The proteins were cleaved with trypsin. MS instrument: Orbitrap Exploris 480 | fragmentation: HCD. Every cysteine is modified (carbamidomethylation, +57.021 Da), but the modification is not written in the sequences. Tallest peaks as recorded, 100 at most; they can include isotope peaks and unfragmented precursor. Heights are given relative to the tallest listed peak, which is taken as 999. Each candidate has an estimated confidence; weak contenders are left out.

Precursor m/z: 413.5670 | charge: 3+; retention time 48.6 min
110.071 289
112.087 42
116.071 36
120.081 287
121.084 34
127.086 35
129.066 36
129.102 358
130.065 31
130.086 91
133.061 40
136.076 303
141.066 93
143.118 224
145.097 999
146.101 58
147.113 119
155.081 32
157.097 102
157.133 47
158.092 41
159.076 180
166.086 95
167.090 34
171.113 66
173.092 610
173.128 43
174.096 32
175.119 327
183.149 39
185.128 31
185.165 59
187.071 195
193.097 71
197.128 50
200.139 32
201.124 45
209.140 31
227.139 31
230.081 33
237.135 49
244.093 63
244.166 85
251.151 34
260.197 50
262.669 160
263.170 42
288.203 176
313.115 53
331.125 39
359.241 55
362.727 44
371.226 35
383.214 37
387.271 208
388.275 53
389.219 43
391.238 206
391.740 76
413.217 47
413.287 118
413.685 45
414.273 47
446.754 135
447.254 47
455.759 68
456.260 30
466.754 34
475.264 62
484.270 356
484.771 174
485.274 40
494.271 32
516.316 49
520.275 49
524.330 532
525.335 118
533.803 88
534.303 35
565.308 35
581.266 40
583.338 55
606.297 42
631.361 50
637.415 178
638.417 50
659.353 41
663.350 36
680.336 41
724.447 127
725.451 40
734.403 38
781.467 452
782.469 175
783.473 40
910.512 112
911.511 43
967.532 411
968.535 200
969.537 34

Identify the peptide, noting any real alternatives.
TAVGEGSIHVLR
Estimated confidence: 99%
Lower-ranked matches: n/a

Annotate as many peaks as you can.
* 110.07 = imm(H)
* 112.09 = imm(R-NH3)
* 129.10 = internal VG-CO
* 143.12 = internal AV-CO
* 145.10 = a_2
* 146.10 = a_2 iso1
* 155.08 = b_2-H2O
* 157.10 = internal VG
* 158.09 = y_1-NH3
* 159.08 = internal GE-CO
* 171.11 = internal AV
* 173.09 = b_2
* 173.13 = internal SI-CO
* 174.10 = b_2 iso1
* 175.12 = y_1
* 187.07 = internal GE
* 201.12 = internal SI
* 209.14 = internal HV-CO
* 237.14 = internal HV
* 244.09 = internal GEG
* 244.17 = a_3
* 251.15 = internal IH
* 262.67 = y_4++
* 263.17 = y_4++ iso1
* 288.20 = y_2
* 331.13 = internal GEGS
* 362.73 = y_6++
* 387.27 = y_3
* 388.28 = y_3 iso1
* 391.24 = y_7++
* 391.74 = y_7++ iso1
* 446.75 = y_8-H2O++
* 447.25 = y_8-H2O++ iso1
* 455.76 = y_8++
* 456.26 = y_8++ iso1
* 475.26 = y_9-H2O++
* 484.27 = y_9++
* 484.77 = y_9++ iso1
* 485.27 = y_9++ iso2
* 524.33 = y_4
* 525.34 = y_4 iso1
* 533.80 = y_10++
* 534.30 = y_10++ iso1
* 637.42 = y_5
* 638.42 = y_5 iso1
* 724.45 = y_6
* 725.45 = y_6 iso1
* 781.47 = y_7
* 782.47 = y_7 iso1
* 783.47 = y_7 iso2
* 910.51 = y_8
* 911.51 = y_8 iso1
* 967.53 = y_9
* 968.54 = y_9 iso1
* 969.54 = y_9 iso2